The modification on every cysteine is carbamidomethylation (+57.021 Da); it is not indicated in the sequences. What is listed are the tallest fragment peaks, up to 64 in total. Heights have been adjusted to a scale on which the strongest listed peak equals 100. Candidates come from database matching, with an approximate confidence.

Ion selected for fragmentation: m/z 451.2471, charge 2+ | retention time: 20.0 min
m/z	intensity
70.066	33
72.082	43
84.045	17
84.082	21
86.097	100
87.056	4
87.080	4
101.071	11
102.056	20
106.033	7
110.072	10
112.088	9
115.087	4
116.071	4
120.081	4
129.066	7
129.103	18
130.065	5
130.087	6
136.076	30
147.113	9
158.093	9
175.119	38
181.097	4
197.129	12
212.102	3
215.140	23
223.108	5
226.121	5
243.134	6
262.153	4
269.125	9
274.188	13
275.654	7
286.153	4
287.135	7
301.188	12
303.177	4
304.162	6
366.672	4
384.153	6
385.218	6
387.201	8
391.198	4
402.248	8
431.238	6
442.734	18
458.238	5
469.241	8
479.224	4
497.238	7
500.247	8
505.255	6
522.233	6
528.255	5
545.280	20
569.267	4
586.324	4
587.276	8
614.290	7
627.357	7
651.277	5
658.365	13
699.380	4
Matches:
* EIINQQR isolated at M+1: favoured
Precursor neutral mass: 900.480 Da (M+1 peak)
Peak annotations: 84.045: immonium E-H2O; 86.097: immonium L/I; 87.056: immonium N; 101.071: immonium Q; 102.056: a1; 112.088: immonium R-NH3; 158.093: y1-NH3; 175.119: y1; 215.140: a2; 243.134: b2; 286.153: y2-NH3; 303.177: y2; 431.238: y3; 528.255: y4-NH3; 545.280: y4; 658.365: y5
Likely also present: RLDDNIR, charge 2, m/z 451.25; its peaks: 385.218: b3; 402.248: y3; 500.247: b4; 614.290: b5

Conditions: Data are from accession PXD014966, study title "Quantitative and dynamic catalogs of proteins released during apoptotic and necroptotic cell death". Sample: Homo sapiens. Recorded for this sample: time: 7 h; method: label-free. Digestion: trypsin. How were the ions fragmented? By HCD.